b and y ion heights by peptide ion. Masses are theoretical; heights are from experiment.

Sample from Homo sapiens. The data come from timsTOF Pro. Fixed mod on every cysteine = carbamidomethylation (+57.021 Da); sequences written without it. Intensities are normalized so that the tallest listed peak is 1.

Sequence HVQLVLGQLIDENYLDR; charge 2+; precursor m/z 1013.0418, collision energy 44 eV
365.193|0.67 <b3>
478.277|0.80 <b4>
566.293|0.51 <y4>
577.346|0.85 <b5>
690.430|0.55 <b6>
747.451|0.84 <b7>
809.379|0.51 <y6>
875.510|0.60 <b8>
924.406|0.27 <y7>
988.594|0.20 <b9>
1037.490|0.70 <y8>
1101.678|0.43 <b10>
1150.574|0.47 <y9>
1216.705|1.00 <b11>
1278.632|0.31 <y10>
1335.654|0.68 <y11>

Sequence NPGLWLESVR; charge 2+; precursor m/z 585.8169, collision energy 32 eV
361.219|0.90 <y3>
382.208|0.29 <b4>
490.262|1.00 <y4>
603.346|0.37 <y5>
789.425|0.79 <y6>
902.509|0.62 <y7>
959.531|0.81 <y8>

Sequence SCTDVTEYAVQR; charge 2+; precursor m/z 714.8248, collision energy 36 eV
248.070|0.47 <b2>
303.178|0.54 <y2>
349.118|0.25 <b3>
402.246|0.72 <y3>
464.145|0.61 <b4>
473.283|0.34 <y4>
636.346|0.59 <y5>
664.261|0.67 <b6>
765.389|0.70 <y6>
793.303|0.29 <b7>
866.437|1.00 <y7>
965.505|0.21 <y8>
1027.404|0.26 <b9>
1080.532|0.28 <y9>
1181.580|0.50 <y10>

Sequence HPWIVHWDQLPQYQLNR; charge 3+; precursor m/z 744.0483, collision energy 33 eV
402.246|0.87 <y3>
459.743|1.00 <y7²⁺>
534.282|0.40 <b4>
536.262|0.49 <b8²⁺>
600.291|0.77 <b9²⁺>
633.351|0.80 <b5>
656.833|0.71 <b10²⁺>
693.368|0.38 <y5>
730.868|0.63 <y11²⁺>
918.479|0.59 <y7>
956.489|0.66 <b7>
998.513|0.34 <y15²⁺>
1031.563|0.53 <y8>
1047.039|0.47 <y16²⁺>
1159.622|0.08 <y9>
1274.649|0.45 <y10>